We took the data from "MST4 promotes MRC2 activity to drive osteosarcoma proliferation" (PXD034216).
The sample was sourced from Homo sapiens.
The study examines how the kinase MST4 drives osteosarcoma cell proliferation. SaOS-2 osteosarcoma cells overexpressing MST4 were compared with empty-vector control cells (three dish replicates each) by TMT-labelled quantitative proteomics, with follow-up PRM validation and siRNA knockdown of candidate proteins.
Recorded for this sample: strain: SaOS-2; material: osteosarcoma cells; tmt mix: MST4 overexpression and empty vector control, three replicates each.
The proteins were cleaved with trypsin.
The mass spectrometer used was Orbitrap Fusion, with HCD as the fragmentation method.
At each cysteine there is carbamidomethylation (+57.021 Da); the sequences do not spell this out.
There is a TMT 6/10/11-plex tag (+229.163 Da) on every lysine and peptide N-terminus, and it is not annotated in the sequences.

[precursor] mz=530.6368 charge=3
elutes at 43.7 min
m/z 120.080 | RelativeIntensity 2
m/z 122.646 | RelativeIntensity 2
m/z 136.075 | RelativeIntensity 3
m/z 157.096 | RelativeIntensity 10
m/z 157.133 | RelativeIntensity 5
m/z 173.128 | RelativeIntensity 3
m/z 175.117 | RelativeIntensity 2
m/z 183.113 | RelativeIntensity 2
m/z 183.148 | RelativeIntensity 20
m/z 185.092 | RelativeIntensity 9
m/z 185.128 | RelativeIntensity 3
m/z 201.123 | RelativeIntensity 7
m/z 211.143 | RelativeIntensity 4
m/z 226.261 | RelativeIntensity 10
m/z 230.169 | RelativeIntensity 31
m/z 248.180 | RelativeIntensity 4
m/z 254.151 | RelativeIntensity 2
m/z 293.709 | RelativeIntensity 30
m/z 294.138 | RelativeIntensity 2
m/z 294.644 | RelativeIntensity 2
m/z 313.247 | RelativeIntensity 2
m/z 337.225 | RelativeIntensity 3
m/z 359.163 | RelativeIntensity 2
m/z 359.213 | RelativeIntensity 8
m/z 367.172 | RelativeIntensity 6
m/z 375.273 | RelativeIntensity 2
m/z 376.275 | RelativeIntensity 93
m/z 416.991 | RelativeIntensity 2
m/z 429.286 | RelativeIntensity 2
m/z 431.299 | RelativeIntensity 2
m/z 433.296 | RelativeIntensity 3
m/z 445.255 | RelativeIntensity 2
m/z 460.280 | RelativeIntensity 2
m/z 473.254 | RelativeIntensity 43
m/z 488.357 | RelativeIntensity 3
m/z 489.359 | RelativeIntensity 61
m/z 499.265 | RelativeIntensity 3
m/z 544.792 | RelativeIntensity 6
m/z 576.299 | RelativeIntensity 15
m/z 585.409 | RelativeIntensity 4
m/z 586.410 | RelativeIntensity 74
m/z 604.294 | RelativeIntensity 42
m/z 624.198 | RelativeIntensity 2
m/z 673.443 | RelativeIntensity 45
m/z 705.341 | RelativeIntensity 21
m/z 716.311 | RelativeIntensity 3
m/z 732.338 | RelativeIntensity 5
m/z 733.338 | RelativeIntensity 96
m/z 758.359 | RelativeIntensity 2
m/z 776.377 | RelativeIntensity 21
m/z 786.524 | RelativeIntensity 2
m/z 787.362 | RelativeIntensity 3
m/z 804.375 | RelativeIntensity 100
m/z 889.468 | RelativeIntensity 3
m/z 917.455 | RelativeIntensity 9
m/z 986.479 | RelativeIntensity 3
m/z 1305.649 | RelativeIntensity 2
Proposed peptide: ENMEAISPLK 99%
Modified residues: only the fixed ones | Molecular formula: C64[13C]8H122N14[15N]2O21S | Monoisotopic mass: 1588.8900 Da | Error: -0.9 ppm | Matched intensity: 90% | Bonds covered: 9 of 9 | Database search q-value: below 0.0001 | Measured neutral mass: 1588.889 Da | Order not shown by the fragments: none
Fragment ions:
- y1, 376.275
- y2, 489.359
- y3, 586.410
- y3(2+), 293.709
- y4, 673.443
- y4(2+), 337.225
- y5, 786.524
- y6(2+), 429.286
- b1, 359.213
- b2, 473.254
- b3, 604.294
- b4, 733.338
- b5, 804.375
- b6, 917.455
- b4-NH3, 716.311
- b7-H2O, 986.479
- a2, 445.255
- a3, 576.299
- a4, 705.341
- a5, 776.377
- a6, 889.468
- int SP-CO, 157.096
- int AI-CO, 157.133
- int IS-CO, 173.128
- int IS-H2O, 183.113
- int PL-CO, 183.148
- int SP, 185.092
- int AI, 185.128
- int IS, 201.123
- int PL, 211.143
- tag ion, 230.169